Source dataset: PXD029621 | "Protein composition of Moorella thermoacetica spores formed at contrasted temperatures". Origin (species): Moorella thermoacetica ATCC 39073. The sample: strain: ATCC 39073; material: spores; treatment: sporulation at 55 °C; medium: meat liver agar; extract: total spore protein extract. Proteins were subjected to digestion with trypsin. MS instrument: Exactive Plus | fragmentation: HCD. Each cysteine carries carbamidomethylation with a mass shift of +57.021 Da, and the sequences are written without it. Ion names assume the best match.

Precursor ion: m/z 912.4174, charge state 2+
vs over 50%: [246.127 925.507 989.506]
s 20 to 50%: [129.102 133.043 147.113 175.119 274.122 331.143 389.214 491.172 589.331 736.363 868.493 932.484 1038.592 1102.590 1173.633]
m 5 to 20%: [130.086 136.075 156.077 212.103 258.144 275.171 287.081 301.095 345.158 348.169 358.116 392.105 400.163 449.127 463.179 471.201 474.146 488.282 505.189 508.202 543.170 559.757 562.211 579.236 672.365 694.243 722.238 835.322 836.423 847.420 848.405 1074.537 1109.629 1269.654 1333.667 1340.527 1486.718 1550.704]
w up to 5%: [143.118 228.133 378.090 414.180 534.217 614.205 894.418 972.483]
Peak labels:
mz,ion
129.10,y1-H2O
130.09,y1-NH3
133.04,a1
147.11,y1
246.13,a2
258.14,y2-NH3
274.12,b2
275.17,y2
331.14,b3
345.16,internal CAL
378.09,internal GCC
389.21,y3
392.11,internal CCA
449.13,internal GCCA
463.18,a4
488.28,y4
491.17,b4
505.19,internal CCAL
589.33,y5
672.37,y6-CH4SO
694.24,a6
722.24,b6
736.36,y6
835.32,b7
868.49,y8-CH4SO
925.51,y9-CH4SO
932.48,y8
972.48,y9-NH3
989.51,y9
1038.59,y10-CH4SO
1102.59,y10
1109.63,y11-CH4SO
1173.63,y11
1269.65,y12-CH4SO
1333.67,y12
1486.72,y14-CH4SO
1550.70,y14
Candidate peptides: {"CLGCCALGPVM(+15.99)TVNQK": "99%"}
Molecular formula: C73H126N22O24S4
Calculated monoisotopic mass: 1822.8198 Da
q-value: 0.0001
Neutral mass: 1822.820 Da
Order not fixed by the main ion series: C1-L2, P9-V10